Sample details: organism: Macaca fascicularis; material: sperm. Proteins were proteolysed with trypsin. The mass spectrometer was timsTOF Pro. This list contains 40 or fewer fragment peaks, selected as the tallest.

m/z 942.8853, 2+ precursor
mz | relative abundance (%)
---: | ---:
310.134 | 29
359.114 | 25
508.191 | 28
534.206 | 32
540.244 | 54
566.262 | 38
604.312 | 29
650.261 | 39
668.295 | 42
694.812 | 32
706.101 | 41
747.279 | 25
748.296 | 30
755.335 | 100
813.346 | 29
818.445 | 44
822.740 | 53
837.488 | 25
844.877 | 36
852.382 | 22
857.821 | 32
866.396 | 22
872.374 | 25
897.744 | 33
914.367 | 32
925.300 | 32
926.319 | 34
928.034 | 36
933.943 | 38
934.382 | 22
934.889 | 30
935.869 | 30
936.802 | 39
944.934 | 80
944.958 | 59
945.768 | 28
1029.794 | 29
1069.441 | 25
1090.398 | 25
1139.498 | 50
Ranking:
1. EMDPIC(cam)ATN(deam)GQTYNNR: 0.70
Precursor neutral mass: 1883.756 Da
Fragment matches:
755.335  y13++
1139.498  y10
650.261  y11++
566.262  y4
934.889  precursor-NH3++ isotope
1090.398  b10
852.382  y7
934.382  precursor-NH3++